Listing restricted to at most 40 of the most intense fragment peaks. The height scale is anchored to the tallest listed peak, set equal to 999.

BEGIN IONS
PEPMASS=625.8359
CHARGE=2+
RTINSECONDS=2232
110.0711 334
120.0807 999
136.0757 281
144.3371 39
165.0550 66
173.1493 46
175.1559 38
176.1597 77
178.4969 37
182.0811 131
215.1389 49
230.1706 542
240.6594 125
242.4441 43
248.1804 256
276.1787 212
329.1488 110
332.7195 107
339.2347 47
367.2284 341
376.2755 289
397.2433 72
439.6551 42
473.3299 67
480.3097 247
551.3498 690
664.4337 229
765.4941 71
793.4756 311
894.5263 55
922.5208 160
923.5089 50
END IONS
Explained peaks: [(182.08, "y1"), (329.15, "y2"), (367.23, "b1"), (480.31, "b2"), (551.35, "b3"), (664.43, "b4"), (332.72, "b4++"), (793.48, "b5"), (397.24, "b5++"), (922.52, "b6"), (339.23, "a1"), (894.53, "a6"), (110.07, "imm(H)"), (120.08, "imm(F)"), (136.08, "imm(Y)"), (230.17, "tag ion")]
Putative peptide: [+229.1629]-HLALEEFY
Probability: 99%
Modifications: a TMT 6/10/11-plex tag on the N-terminus
Elemental formula: C57[13C]4H88N11[15N]O16
Calculated mass: 1249.6546 Da
Precursor mass error: +2.1 ppm
Bond coverage: 7 of 7
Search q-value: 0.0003
Organism: Homo sapiens
Observed mass: 1249.657 Da
Cleavage: one end was not made by the enzyme
Order not shown by the fragments: none

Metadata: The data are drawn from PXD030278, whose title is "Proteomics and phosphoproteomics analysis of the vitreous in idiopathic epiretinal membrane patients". The sample material stems from Homo sapiens. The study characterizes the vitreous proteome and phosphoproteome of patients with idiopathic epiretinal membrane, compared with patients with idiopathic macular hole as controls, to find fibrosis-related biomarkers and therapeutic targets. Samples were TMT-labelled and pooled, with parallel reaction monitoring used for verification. Sample conditions: material: vitreous humor. Enzyme used for proteolysis: trypsin. Mass spectrometer Orbitrap Exploris 480, fragmentation HCD.